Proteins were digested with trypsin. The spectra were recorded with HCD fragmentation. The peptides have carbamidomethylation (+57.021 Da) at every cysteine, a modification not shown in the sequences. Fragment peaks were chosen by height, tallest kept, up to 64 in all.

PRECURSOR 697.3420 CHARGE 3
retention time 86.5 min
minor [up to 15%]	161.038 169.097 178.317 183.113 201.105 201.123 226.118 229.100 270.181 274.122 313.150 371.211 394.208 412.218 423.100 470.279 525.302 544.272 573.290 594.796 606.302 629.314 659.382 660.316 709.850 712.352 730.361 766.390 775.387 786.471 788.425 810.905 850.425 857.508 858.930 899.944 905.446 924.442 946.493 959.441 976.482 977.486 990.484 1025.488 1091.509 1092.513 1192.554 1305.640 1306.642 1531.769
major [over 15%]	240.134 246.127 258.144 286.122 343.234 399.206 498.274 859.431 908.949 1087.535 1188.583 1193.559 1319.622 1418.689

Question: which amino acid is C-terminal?
K, lysine.

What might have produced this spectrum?
- CIPGMLVMTPSDENELRK	almost certain

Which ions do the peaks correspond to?
a2 246.127 | b2 274.122 | internal PGM 286.122 | internal IPGM 399.206 | internal PGMLV 498.274 | y9 2+ 544.272 | y10 2+ 594.796 | y16 3+ 606.302 | internal PGMLVM 629.314 | y5 659.382 | y11 2+ 660.316 | y12 2+ 709.850 | y13 2+ 766.390 | y6 788.425 | y16-H2O 2+ 899.944 | y16 2+ 908.949 | y8 990.484 | y9 1087.535 | y10 1188.583 | y11 1319.622 | y12 1418.689 | y13 1531.769
Likely interfering peptide: ISGIPAGSVLTDASGHTFTAGK [z=3] - b2 201.123 | b3 258.144 | y9 905.446 | y10 976.482 | y11 1091.509 | y12 1192.554 | y13 1305.640